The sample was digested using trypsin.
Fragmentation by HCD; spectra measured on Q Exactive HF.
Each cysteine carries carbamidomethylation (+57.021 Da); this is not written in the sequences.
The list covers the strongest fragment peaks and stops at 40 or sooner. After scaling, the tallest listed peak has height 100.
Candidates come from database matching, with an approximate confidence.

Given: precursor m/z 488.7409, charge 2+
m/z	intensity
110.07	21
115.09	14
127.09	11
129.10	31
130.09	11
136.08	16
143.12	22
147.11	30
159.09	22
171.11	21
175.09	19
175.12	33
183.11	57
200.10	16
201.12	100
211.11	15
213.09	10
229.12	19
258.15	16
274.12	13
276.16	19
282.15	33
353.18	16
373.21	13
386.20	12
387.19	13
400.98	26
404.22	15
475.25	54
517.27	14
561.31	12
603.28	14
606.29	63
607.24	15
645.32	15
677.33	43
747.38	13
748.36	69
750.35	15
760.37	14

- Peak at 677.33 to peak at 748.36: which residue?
  Gap 71.03: alanine (A), residue mass 71.04.

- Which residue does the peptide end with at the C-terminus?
  That is lysine (K).

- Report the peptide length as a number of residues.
  The peptide has 9 residues.

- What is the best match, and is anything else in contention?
  EVAAMAQEK (99%)

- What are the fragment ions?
    129.10 y1-H2O+
  130.09 y1-NH3+
  143.12 internal VA-CO
  147.11 y1+
  171.11 internal VA
  200.10 internal AQ
  201.12 a2+
  211.11 b2-H2O+
  229.12 b2+
  258.15 y2-H2O+
  274.12 internal AAM
  276.16 y2+
  282.15 b3-H2O+
  353.18 b4-H2O+
  386.20 y3-H2O+
  387.19 y3-NH3+
  404.22 y3+
  475.25 y4+
  606.29 y5+
  677.33 y6+
  748.36 y7+

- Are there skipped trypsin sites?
  Count: 0.

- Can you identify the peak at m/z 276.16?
  The peak at m/z 276.16 belongs to y2+, i.e. the last 2 residues (EK), charge 1+.

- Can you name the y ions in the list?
  y1, y2, y3, y4, y5, y6 and y7.

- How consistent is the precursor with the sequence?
  Calculation gives m/z 488.7420, hence an error of -2.3 ppm.